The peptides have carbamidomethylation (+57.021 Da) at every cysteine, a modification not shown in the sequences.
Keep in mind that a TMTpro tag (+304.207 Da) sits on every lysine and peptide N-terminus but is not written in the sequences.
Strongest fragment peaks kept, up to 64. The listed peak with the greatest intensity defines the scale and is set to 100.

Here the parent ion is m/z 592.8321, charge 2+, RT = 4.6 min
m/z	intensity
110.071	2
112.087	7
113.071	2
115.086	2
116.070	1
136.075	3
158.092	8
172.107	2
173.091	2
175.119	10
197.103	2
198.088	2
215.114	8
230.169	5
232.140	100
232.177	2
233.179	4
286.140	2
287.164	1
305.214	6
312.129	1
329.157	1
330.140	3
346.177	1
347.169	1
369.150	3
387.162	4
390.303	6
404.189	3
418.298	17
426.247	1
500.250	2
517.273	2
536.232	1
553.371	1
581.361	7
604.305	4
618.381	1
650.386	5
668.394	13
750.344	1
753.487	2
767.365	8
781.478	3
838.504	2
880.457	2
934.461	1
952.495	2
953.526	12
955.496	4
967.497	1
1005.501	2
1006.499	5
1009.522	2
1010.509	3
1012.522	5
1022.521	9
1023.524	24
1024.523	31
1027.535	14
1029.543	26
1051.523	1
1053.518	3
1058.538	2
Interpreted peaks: y_1 (175.119), y_2 (232.140), y_3 (347.169), y_4 (404.189), y_5 (517.273), y_6 (604.305), y_7 (767.365), b_1 (418.298), b_2 (581.361), b_3 (668.394), b_4 (781.478), b_5 (838.504), b_6 (953.526), y_1-NH3 (158.092), y_2-NH3 (215.114), y_3-H2O (329.157), y_3-NH3 (330.140), y_4-NH3 (387.162), y_5-NH3 (500.250), y_7-NH3 (750.344), b_3-H2O (650.386), a_1 (390.303), a_2 (553.371), a_4 (753.487), int(LGN(+0.98)) (286.140), Imm-R-NH3 (112.087), Imm-Y (136.075), whole tag (305.214)
Interpretation: LYSLGN(+0.98)GR 99%
PTMs: deamidation on N6
Elemental formula: C46[13C]7H86N12[15N]2O16
Mass error: -2.1 ppm
Backbone bonds with an ion: 7 of 7
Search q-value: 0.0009
From protein: 2',3'-cyclic-nucleotide 3'-phosphodiesterase (CNP, P09543)
Stretches of unproven order: none

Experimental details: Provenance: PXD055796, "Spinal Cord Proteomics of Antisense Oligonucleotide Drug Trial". Biological source: Homo sapiens. Recorded for this sample: run type: fraction series; material: spinal cord tissue; extract: high-pH reversed-phase peptide fraction; fraction: 86. Enzyme used for proteolysis: trypsin. The fragmentation method was HCD, and the measurements were made on Orbitrap Astral.